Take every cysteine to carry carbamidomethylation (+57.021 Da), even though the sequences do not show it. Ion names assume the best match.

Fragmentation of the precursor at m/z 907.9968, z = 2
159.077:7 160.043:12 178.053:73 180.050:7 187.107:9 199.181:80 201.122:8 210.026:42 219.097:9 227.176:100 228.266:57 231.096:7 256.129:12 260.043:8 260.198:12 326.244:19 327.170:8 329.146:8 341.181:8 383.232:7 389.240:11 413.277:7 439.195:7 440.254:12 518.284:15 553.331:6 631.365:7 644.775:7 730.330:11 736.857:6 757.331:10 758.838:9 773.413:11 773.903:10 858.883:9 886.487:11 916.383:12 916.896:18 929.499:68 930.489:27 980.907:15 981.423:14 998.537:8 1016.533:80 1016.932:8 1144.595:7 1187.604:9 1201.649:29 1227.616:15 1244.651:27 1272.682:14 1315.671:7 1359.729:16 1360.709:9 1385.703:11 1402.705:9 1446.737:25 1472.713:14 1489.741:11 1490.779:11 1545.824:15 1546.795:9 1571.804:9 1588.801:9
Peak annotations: {"y2": 260.198, "y3": 389.240, "y4": 518.284, "y5": 631.365, "y8": 929.499, "y9": 1016.533, "y10": 1187.604, "y11": 1244.651, "y12": 1315.671, "y13": 1402.705, "y14": 1489.741, "y15": 1588.801, "b2": 227.176, "b3": 326.244, "b4": 413.277, "b9": 886.487, "y11-NH3": 1227.616, "y13-NH3": 1385.703, "y14-NH3": 1472.713, "y14-NH3^2": 736.857, "y15-NH3": 1571.804, "b6-H2O": 553.331, "a2": 199.181, "int(SA)": 159.077, "int(VS)": 187.107, "int(SL)": 201.122}
Putative peptide: IIVSSAGK(+43.01)SPNSLEELK
Est. probability: 90%
PTMs: carbamylation on K8
Molecular formula: C78H135N21O28
Theoretical neutral mass: 1813.9785 Da
Mass error: +0.3 ppm
Source protein: Transferrin (DBV15_00836, A0A4S2KKH7)
Order taken from the database: P10-S12, L16-K17

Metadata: The sample was sourced from Temnothorax nylanderi. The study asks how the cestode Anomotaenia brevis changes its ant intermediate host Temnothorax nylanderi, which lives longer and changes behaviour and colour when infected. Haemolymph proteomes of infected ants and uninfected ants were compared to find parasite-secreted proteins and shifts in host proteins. Haemolymph in ammonium bicarbonate, reduced (DTT), alkylated (iodoacetamide), LysC/trypsin digested, C18 StageTip; nanoLC 50 cm C18, 90 min gradient, Orbitrap Exploris 480 Top20 DDA with HCD. Digested with trypsin. Dissociation method: HCD.